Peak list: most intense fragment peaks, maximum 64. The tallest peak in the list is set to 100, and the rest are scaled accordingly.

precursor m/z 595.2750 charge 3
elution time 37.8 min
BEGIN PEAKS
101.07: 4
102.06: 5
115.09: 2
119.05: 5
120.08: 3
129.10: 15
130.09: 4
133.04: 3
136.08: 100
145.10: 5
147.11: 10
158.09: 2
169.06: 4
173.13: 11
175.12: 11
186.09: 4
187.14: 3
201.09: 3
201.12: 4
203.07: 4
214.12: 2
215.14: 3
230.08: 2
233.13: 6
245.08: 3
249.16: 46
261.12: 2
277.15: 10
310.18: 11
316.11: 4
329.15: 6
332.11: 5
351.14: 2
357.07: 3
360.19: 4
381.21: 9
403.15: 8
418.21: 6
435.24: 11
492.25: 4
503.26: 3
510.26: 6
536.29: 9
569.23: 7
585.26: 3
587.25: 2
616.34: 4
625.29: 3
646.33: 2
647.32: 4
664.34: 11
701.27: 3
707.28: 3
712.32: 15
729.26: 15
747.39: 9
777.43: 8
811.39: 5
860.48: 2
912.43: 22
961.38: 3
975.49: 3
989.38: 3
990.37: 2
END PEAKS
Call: EGDERC[+57.0215]PYLQTPYR
Estimated confidence: highly likely
Modified residues: carbamidomethylation on C6
Molecular formula: C76H114N22O26S
Bonds covered: 6 of 13
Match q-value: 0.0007
Source protein: 2,3-bisphosphoglycerate-dependent phosphoglycerate mutase (gpmA, A0A0B7GTS8)
Location: 125-138
Measured neutral mass: 1782.803 Da
Annotation:
BEGIN PEAKS
101.07: 4 <immonium Q>
102.06: 5 <a1>
115.09: 2 <?>
119.05: 5 <?>
120.08: 3 <?>
129.10: 15 <?>
130.09: 4 <?>
133.04: 3 <immonium C(cam)>
136.08: 100 <immonium Y>
145.10: 5 <?>
147.11: 10 <?>
158.09: 2 <y1-NH3>
169.06: 4 <b2-H2O>
173.13: 11 <?>
175.12: 11 <y1>
186.09: 4 <?>
187.14: 3 <?>
201.09: 3 <?>
201.12: 4 <?>
203.07: 4 <?>
214.12: 2 <?>
215.14: 3 <?>
230.08: 2 <?>
233.13: 6 <internal PY-CO>
245.08: 3 <internal DE>
249.16: 46 <?>
261.12: 2 <internal PY>
277.15: 10 <?>
310.18: 11 <?>
316.11: 4 <?>
329.15: 6 <?>
332.11: 5 <?>
351.14: 2 <?>
357.07: 3 <?>
360.19: 4 <?>
381.21: 9 <?>
403.15: 8 <?>
418.21: 6 <y3-NH3>
435.24: 11 <y3>
492.25: 4 <?>
503.26: 3 <?>
510.26: 6 <?>
536.29: 9 <y4>
569.23: 7 <b5-H2O>
585.26: 3 <?>
587.25: 2 <b5>
616.34: 4 <?>
625.29: 3 <?>
646.33: 2 <y5-H2O>
647.32: 4 <y5-NH3>
664.34: 11 <y5>
701.27: 3 <?>
707.28: 3 <?>
712.32: 15 <?>
729.26: 15 <b6-H2O>
747.39: 9 <?>
777.43: 8 <y6>
811.39: 5 <?>
860.48: 2 <?>
912.43: 22 <?>
961.38: 3 <?>
975.49: 3 <?>
989.38: 3 <b8-H2O>
990.37: 2 <b8-NH3>
END PEAKS
Probable co-eluting peptide: YLTVSDEAYK [z=2] - y1 147.11, b2 277.15, y2 310.18, y3 381.21, y4 510.26, y5 625.29, y6 712.32, y7 811.39, y8 912.43

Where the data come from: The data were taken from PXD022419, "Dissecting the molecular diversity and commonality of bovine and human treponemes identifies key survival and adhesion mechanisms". Conditions of this sample: material: cell pellet. Digest: trypsin. Mass spectrometer: Q Exactive.